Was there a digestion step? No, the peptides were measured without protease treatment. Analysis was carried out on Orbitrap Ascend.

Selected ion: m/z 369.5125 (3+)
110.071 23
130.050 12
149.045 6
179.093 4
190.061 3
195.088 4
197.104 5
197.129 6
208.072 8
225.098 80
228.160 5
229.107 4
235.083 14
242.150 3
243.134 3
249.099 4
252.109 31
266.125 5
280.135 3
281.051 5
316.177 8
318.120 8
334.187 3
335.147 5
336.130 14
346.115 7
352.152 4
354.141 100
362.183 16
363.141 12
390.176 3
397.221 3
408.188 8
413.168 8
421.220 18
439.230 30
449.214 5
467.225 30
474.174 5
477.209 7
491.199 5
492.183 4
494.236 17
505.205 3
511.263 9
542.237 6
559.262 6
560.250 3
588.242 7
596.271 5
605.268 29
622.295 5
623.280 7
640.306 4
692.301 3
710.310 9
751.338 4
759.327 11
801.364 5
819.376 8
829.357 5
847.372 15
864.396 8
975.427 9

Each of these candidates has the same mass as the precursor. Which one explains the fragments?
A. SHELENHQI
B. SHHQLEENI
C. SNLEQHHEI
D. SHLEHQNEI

The answer is SHELENHQI, option A. Tally of matched b and y ions: 10 for A, 2 for B, 1 for C and 4 for D.

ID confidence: confident
Annotation:
ion	m/z
imm H	110.071
a2	197.104
b2	225.098
y2-H2O	242.150
y2-NH3	243.134
internal NH	252.109
internal HQ	266.125
b3-H2O	336.130
b3	354.141
y3	397.221
a4	439.230
b4-H2O	449.214
b4	467.225
y4-NH3	494.236
y4	511.263
b5	596.271
y5-H2O	622.295
y5-NH3	623.280
y5	640.306
b6-H2O	692.301
b6	710.310
a7	819.376
b7-H2O	829.357
b7	847.372
b8	975.427